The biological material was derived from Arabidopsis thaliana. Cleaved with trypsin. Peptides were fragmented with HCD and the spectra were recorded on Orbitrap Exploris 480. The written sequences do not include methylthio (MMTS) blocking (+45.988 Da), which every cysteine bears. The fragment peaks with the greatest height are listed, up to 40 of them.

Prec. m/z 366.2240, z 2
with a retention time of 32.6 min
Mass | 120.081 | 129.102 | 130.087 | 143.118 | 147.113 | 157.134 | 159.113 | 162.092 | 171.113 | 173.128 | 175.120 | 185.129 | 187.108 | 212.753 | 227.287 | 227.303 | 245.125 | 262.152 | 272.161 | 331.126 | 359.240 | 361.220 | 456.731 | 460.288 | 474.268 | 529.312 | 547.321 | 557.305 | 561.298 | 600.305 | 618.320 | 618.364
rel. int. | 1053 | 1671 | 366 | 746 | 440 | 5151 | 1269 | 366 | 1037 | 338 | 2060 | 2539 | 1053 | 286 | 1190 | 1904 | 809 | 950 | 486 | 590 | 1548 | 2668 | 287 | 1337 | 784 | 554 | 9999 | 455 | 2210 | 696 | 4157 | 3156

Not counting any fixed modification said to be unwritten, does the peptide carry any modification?
Modifications to report: none.

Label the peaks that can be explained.
y1 +R	175.120
y2 +S	262.152
y3 +V	361.220
y4 +V	460.288
y5 +S	547.321
y6 +A	618.364
b2 +LA	185.129
b3 +S	272.161
y2-NH3	245.125
y5-H2O	529.312
a2	157.134
internal SV-CO	159.113
internal SV	187.108

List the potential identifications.
LASVVSR - firm, 99%

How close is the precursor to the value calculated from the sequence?
The m/z should be 366.2241 in theory, so the error is -0.4 ppm.

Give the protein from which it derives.
Kinesin-like protein KIN-14A (KIN14A, Q9LX99), residues 869 to 875; number of other genes with the same peptide: 4.